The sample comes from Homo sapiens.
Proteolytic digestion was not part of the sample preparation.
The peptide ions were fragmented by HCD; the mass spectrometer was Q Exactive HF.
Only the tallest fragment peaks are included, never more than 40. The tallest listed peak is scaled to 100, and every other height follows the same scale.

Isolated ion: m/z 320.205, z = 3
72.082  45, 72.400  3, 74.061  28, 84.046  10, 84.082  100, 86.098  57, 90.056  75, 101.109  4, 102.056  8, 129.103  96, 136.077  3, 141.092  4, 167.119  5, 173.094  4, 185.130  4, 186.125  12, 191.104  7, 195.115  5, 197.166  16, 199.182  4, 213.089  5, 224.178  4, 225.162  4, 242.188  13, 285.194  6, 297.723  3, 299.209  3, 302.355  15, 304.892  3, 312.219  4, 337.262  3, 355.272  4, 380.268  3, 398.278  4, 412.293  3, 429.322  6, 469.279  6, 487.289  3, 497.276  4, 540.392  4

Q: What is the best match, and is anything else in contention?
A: KLLGKVETA (prob. 0.99)

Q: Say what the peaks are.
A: 90.056 [y1 +A], 191.104 [y2 +T], 242.188 [b2 +KL], 355.272 [b3 +L], 412.293 [b4 +G], 540.392 [b5 +K], 173.094 [y2-H2O], 224.178 [b2-H2O], 225.162 [b2-NH3], 337.262 [b3-H2O], 101.109 [a1], 285.194 [internal GKV], 299.209 [internal LGK], 398.278 [internal LGKV], 72.082 [immonium V], 74.061 [immonium T], 84.046 [immonium E-H2O], 84.082 [immonium K-NH3], 86.098 [immonium L/I], 102.056 [immonium E]